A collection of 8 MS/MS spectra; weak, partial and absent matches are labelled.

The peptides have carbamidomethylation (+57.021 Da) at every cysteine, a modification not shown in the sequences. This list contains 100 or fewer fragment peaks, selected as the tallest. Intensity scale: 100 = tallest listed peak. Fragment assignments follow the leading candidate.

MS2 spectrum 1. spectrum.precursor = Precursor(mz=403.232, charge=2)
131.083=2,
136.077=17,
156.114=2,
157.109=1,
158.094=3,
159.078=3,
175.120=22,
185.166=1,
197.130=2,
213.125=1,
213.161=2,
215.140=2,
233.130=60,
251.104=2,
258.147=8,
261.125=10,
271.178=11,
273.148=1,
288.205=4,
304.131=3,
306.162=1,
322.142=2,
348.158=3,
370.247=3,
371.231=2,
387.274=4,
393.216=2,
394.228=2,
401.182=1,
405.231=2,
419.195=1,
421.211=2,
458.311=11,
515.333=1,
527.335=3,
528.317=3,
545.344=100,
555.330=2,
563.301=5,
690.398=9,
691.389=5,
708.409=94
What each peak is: 175.120 y1 +R; 288.205 y2 +L; 387.274 y3 +V; 458.311 y4 +A; 545.344 y5 +S; 708.409 y6 +Y; 261.125 b2 +PY; 348.158 b3 +S; 419.195 b4 +A; 157.109 y1-H2O; 158.094 y1-NH3; 271.178 y2-NH3; 370.247 y3-NH3; 527.335 y5-H2O; 528.317 y5-NH3; 690.398 y6-H2O; 401.182 b4-H2O; 233.130 a2; 394.228 precursor-H2O++; 131.083 internal SA-CO; 159.078 internal SA; 185.166 internal VL-CO; 213.161 internal VL; 251.104 internal YS; 258.147 internal SAV; 304.131 internal YSA-H2O; 322.142 internal YSA; 371.231 internal SAVL; 421.211 internal YSAV; 136.077 imm(Y)
Top candidate: PYSAVLR, probability 0.99
Mods: none

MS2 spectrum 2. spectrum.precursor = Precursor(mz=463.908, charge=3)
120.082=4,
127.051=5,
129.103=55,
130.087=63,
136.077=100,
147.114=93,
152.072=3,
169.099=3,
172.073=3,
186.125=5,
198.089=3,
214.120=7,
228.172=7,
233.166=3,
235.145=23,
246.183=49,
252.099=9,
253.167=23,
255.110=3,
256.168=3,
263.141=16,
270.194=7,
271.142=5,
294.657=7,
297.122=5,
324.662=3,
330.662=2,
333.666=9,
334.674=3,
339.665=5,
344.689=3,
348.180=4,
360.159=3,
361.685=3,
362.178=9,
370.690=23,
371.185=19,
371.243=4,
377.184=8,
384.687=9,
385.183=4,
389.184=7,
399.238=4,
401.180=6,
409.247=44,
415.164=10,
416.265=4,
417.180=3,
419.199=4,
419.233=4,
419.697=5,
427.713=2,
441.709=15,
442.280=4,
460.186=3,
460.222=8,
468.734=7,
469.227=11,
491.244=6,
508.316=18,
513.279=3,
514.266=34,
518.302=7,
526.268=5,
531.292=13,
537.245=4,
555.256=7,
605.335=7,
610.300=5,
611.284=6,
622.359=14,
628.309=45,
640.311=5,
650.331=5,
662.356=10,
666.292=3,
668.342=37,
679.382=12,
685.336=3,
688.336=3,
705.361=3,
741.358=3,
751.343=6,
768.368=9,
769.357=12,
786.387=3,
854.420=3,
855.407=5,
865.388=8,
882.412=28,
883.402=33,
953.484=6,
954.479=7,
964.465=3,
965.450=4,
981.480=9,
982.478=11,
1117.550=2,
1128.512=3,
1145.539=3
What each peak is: 147.114 y1 +K; 246.183 y2 +V; 409.247 y3 +Y; 508.316 y4 +V; 622.359 y5 +N; 679.382 y6 +G; 270.194 b2 +IR; 399.238 b3 +E; 514.266 b4 +D; 628.309 b5 +N; 768.368 b7 +T[Dehydrated]G; 384.687 b7++; 882.412 b8 +N; 441.709 b8++; 981.480 b9 +V; 491.244 b9++; 129.103 y1-H2O; 130.087 y1-NH3; 228.172 y2-H2O; 605.335 y5-NH3; 662.356 y6-NH3; 253.167 b2-NH3; 610.300 b5-H2O; 611.284 b5-NH3; 751.343 b7-NH3; 865.388 b8-NH3; 371.243 a3; 854.420 a8; 953.484 a9; 172.073 internal GN; 186.125 internal NV-CO; 198.089 internal NT[Dehydrated]; 214.120 internal NV; 235.145 internal VY-CO; 255.110 internal NT[Dehydrated]G; 263.141 internal VY; 271.142 internal GNV; 377.184 internal NVY; 401.180 internal RED; 136.077 imm(Y); 982.478 b9 M+1
Top candidate: IREDNT[Dehydrated]GNVYVK, probability 0.90
Mods: dehydration on T6

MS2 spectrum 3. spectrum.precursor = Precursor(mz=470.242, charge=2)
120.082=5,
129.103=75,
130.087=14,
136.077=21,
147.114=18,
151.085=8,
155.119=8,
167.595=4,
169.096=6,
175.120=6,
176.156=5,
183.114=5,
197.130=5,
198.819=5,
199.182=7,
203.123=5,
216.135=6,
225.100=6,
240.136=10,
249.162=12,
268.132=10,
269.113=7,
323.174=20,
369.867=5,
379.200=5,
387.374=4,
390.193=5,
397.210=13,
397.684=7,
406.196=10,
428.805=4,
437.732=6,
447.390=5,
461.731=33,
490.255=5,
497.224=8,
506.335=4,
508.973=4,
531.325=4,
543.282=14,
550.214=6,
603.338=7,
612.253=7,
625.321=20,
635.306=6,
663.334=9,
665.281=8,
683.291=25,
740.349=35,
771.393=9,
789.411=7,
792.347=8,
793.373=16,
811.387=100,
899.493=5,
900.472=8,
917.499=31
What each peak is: 147.114 y1 +K; 397.210 y3 +LD[Cation:Na]; 625.321 y5 +ID; 740.349 y6 +D; 811.387 y7 +A; 406.196 y7++; 543.282 b5; 793.373 b7 +LD[Cation:Na]; 129.103 y1-H2O; 130.087 y1-NH3; 379.200 y3-H2O; 397.684 y7-NH3++; 183.114 b2-NH3; 461.731 precursor-NH3++
Top candidate: KADIDLDK, carrying a sodium ion in place of a proton (+21.982 Da) at an undetermined site, probability 0.90

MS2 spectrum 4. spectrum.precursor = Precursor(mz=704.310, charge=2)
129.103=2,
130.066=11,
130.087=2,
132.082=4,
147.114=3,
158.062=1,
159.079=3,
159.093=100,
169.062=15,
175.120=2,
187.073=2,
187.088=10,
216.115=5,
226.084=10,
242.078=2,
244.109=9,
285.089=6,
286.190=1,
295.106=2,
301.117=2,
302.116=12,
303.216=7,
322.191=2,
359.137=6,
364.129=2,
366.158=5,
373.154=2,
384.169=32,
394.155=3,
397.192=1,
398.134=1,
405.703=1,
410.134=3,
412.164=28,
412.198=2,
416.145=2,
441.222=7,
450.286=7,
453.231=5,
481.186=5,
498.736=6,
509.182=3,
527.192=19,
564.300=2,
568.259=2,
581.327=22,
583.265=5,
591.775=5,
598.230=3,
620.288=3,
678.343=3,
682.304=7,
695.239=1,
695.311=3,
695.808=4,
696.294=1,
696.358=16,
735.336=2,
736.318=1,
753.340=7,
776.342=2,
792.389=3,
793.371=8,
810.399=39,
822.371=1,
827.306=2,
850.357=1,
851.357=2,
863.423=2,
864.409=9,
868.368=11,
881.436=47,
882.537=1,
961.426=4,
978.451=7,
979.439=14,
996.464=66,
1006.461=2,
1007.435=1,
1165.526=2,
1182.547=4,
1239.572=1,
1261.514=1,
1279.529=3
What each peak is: 147.114 y1 +K; 303.216 y2 +R; 450.286 y3 +F; 581.327 y4 +M; 696.358 y5 +D; 810.399 y6 +N; 405.703 y6++; 881.436 y7 +A; 441.222 y7++; 996.464 y8 +D; 498.736 y8++; 1182.547 y9 +W; 591.775 y9++; 1239.572 y10 +G; 620.288 y10++; 169.062 b2 +AN[Ammonia-loss]; 226.084 b3 +G; 412.164 b4 +W; 527.192 b5 +D; 598.230 b6 +A; 827.306 b8 +ND; 1261.514 b11 +MFR; 129.103 y1-H2O; 130.087 y1-NH3; 286.190 y2-NH3; 564.300 y4-NH3; 678.343 y5-H2O; 792.389 y6-H2O; 793.371 y6-NH3; 397.192 y6-NH3++; 863.423 y7-H2O; 864.409 y7-NH3; 978.451 y8-H2O; 979.439 y8-NH3; 1165.526 y9-NH3; 583.265 y9-NH3++; 394.155 b4-H2O; 509.182 b5-H2O; 384.169 a4; 695.311 precursor-H2O++; 159.079 internal DA-CO; 187.073 internal DA; 216.115 internal GW-CO; 244.109 internal GW; 301.117 internal DAN; 302.116 internal WD; 359.137 internal GWD; 373.154 internal WDA; 416.145 internal DAND; 159.093 imm(W); 695.808 precursor-H2O++ M+1
Top candidate: AN[Ammonia-loss]GWDANDMFRK, probability 0.75

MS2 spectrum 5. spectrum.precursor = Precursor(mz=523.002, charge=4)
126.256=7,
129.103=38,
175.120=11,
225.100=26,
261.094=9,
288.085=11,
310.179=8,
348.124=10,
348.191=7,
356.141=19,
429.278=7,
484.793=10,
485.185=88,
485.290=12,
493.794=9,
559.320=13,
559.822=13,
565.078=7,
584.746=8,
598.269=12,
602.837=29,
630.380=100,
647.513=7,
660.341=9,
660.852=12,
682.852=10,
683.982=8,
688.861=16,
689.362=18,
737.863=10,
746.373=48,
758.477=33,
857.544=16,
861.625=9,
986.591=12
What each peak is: 175.120 y1 +R; 630.380 y5; 758.477 y6 +K; 857.544 y7 +V; 429.278 y7++; 986.591 y8 +E; 493.794 y8++; 559.320 y9++ +M; 602.837 y10++ +S; 688.861 y12++ +GD; 746.373 y13++ +N[Deamidated]; 225.100 b2 +HS; 356.141 b3 +M; 485.185 b4 +E; 598.269 b5 +L; 484.793 y8-H2O++; 485.290 y8-NH3++; 737.863 y13-NH3++; 261.094 internal ME; 288.085 internal N[Deamidated]GD; 348.124 internal SME; 559.822 y9++ M+1; 689.362 y12++ M+1
Top candidate: HSMELN[Deamidated]GDSMEVKPVMKR, probability 0.90
Mods: deamidation on N6

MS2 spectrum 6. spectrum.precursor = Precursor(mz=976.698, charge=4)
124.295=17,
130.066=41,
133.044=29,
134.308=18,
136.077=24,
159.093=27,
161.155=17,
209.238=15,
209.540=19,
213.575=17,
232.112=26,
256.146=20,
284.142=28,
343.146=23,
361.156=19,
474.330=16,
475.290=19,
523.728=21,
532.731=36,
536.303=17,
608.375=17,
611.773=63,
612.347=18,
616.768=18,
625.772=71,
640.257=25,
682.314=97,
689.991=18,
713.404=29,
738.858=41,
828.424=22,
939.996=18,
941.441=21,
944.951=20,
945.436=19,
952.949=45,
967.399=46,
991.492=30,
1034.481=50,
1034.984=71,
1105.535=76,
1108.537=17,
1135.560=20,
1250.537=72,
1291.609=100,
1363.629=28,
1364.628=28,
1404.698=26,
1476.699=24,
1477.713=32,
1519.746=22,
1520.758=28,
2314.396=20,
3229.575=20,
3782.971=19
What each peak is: 475.290 y4; 612.347 y5 +H; 713.404 y6 +T; 828.424 y7 +D; 991.492 y8 +Y; 1105.535 y9 +N; 1291.609 y10 +W; 1404.698 y11 +I; 952.949 y16++; 1034.481 y17++ +Y; 689.991 y17+++; 640.257 b5; 967.399 b8 +PTE; 532.731 b9++ +P; 1250.537 b10 +W; 625.772 b10++; 1363.629 b11 +L; 682.314 b11++; 1476.699 b12 +L; 738.858 b12++; 523.728 b9-H2O++; 616.768 b10-H2O++; 133.044 a1; 232.112 a2; 256.146 internal PW-CO; 284.142 internal PW; 343.146 internal LCS-H2O; 361.156 internal LCS; 136.077 imm(Y); 159.093 imm(W); 1034.984 y17++ M+1; 1364.628 b11 M+1; 1477.713 b12 M+1
Top candidate: CVDQHPTEPWLLCSLYN[Deamidated]GDVNIWNYDTHSQIK, probability 0.55; else CVDQHPTEPWLLCSLYNGDVN[Deamidated]IWNYDTHSQIK, probability 0.40
The peaks do not settle the modification site.

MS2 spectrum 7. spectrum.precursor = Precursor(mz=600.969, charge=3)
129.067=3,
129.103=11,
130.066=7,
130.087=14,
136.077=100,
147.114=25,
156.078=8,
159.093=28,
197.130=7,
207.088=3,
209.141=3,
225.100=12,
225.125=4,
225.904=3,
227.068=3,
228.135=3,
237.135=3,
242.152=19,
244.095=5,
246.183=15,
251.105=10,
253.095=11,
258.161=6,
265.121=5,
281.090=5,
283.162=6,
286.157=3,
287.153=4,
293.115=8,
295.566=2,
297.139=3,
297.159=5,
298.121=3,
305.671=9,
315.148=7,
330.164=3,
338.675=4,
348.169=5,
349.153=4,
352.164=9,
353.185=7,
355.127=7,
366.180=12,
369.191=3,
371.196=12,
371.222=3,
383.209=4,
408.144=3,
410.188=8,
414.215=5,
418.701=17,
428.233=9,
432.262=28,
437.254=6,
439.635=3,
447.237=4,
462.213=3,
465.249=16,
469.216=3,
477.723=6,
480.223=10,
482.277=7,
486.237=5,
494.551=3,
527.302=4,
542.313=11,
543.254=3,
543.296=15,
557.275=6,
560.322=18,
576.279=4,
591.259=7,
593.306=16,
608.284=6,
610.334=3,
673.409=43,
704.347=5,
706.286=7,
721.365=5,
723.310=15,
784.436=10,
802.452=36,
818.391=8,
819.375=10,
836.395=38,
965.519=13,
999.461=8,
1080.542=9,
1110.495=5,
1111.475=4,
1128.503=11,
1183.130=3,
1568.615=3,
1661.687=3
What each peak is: 147.114 y1 +K; 246.183 y2 +V; 432.262 y3 +W; 560.322 y4 +Q; 673.409 y5 +L; 802.452 y6 +E; 965.519 y7 +Y; 1080.542 y8 +D; 366.180 b3 +LN[Deamidated]H; 465.249 b4 +V; 593.306 b5 +Q; 297.159 b5++; 721.365 b6 +Q; 836.395 b7 +D; 418.701 b7++; 999.461 b8 +Y; 1128.503 b9 +E; 129.103 y1-H2O; 130.087 y1-NH3; 542.313 y4-H2O; 543.296 y4-NH3; 784.436 y6-H2O; 348.169 b3-H2O; 349.153 b3-NH3; 447.237 b4-H2O; 576.279 b5-NH3; 704.347 b6-NH3; 818.391 b7-H2O; 819.375 b7-NH3; 410.188 b7-NH3++; 1110.495 b9-H2O; 1111.475 b9-NH3; 437.254 a4; 209.141 internal HV-CO; 225.100 internal N[Deamidated]H-CO; 228.135 internal VQ; 237.135 internal HV; 242.152 internal LQ; 244.095 internal QD; 253.095 internal N[Deamidated]H; 258.161 internal WV-CO; 265.121 internal YE-CO; 286.157 internal WV; 287.153 internal QW-CO; 293.115 internal YE; 315.148 internal QW; 352.164 internal N[Deamidated]HV; 353.185 internal ELQ-H2O; 371.196 internal ELQ; 408.144 internal DYE; 414.215 internal QWV; 428.233 internal LQW; 480.223 internal N[Deamidated]HVQ; 527.302 internal LQWV; 557.275 internal ELQW; 136.077 imm(Y); 159.093 imm(W)
Top candidate: LN[Deamidated]HVQQDYELQWVK, probability 0.85
Mods: deamidation on N2

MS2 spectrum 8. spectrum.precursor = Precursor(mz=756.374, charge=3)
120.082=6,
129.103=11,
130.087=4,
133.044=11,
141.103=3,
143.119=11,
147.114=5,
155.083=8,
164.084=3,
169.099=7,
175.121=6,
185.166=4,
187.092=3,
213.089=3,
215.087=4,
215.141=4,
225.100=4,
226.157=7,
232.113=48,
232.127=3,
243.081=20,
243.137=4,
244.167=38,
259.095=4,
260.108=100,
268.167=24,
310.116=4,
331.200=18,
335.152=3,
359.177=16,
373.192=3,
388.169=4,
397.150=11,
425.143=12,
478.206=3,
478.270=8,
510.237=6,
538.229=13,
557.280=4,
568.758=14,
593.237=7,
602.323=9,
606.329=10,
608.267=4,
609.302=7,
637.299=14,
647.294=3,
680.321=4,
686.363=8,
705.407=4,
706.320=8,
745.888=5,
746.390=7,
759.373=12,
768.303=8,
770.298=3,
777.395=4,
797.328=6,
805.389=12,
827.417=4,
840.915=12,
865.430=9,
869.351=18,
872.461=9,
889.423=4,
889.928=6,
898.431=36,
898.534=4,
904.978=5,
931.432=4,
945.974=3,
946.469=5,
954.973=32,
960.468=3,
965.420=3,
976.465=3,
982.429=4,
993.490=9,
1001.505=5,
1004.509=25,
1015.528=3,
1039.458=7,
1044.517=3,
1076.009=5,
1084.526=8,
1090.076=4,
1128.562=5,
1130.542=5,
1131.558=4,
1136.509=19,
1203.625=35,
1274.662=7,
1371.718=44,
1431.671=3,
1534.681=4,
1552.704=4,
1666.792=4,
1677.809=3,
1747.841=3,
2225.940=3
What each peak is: 147.114 y1 +K; 244.167 y2 +P; 331.200 y3 +S; 478.270 y4 +F; 606.329 y5 +Q; 865.430 y7 +CV; 993.490 y8 +Q; 1203.625 y10 +PI; 602.323 y10++; 1274.662 y11 +A; 1371.718 y12 +P; 686.363 y12++; 840.915 y15++ +GDH; 898.431 y16++ +N[Deamidated]; 954.973 y17++ +L; 1004.509 y18++ +V; 1084.526 y19++ +C; 260.108 b2 +VC; 359.177 b3 +V; 129.103 y1-H2O; 130.087 y1-NH3; 226.157 y2-H2O; 976.465 y8-NH3; 745.888 y13-H2O++; 889.423 y16-H2O++; 945.974 y17-H2O++; 946.469 y17-NH3++; 1076.009 y19-NH3++; 232.113 a2; 141.103 internal PA-CO; 169.099 internal PA; 310.116 internal GDH; 373.192 internal CVL; 388.169 internal QCV; 425.143 internal N[Deamidated]GDH; 120.082 imm(F); 133.044 imm(C(cam)); 746.390 y13-H2O++ M+1; 889.928 y16-H2O++ M+1
Top candidate: VCVLN[Deamidated]GDHPAPIQCVQFSPK, probability 0.90
Mods: deamidation on N5

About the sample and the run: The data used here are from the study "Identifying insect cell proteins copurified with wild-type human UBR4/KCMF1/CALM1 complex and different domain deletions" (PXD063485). Species sampled: Trichoplusia ni. Sample conditions: strain: High Five cells; material: purified recombinant human UBR4/KCMF1/CALM1 complex with copurified insect proteins; extract: HisTrap affinity and size-exclusion purification. The proteins had been digested by trypsin. Fragmentation was carried out by HCD, with Orbitrap Exploris 480 as the instrument.